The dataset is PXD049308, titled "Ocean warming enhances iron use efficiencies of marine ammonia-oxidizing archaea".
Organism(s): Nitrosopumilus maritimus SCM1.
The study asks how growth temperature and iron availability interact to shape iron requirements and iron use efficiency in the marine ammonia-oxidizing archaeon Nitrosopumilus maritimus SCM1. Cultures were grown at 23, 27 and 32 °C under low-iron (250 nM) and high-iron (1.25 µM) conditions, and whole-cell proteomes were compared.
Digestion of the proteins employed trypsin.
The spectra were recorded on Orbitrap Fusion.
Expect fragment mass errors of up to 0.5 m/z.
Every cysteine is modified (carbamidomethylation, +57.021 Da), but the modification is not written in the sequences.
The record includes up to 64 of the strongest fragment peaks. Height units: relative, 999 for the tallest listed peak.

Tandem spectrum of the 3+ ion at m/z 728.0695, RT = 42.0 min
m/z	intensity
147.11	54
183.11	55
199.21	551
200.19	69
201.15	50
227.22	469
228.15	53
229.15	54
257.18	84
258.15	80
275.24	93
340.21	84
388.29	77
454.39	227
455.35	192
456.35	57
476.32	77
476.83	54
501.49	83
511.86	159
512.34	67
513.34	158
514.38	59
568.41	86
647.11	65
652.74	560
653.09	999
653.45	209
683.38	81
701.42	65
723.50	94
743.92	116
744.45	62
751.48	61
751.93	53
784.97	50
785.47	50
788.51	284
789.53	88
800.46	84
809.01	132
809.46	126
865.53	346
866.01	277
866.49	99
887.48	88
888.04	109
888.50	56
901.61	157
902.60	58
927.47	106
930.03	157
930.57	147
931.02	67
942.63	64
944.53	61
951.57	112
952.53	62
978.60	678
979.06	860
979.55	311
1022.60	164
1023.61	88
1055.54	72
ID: ILPEIDLDEDKISAEILQK
Conf.: confident, 99%
PTMs: none
Molecular formula: C97H164N22O34
Calculated monoisotopic mass: 2181.1780 Da
Error: +4.0 ppm
Explained intensity: 47%
Backbone bonds with an ion: 11 of 18
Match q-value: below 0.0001
Species: Nitrosopumilus maritimus
Precursor neutral mass: 2181.187 Da
Order not shown by the fragments: L7-K11, A14-I16
What each peak is: 147.11 is y1 +K; 275.24 is y2 +Q; 388.29 is y3 +L; 701.42 is y6 +AEI; 788.51 is y7 +S; 901.61 is y8 +I; 751.48 is y13^2; 809.01 is y14^2 +D; 865.53 is y15^2 +I; 930.03 is y16^2 +E; 978.60 is y17^2 +P; 653.09 is y17^3; 227.22 is b2 +IL; 257.18 is y2-18; 683.38 is y6-18; 568.41 is b10-18^2; 199.21 is a2; 653.45 is a6; 501.49 is y4 or y13^3; 789.53 is y7 isotope; 902.60 is y8 isotope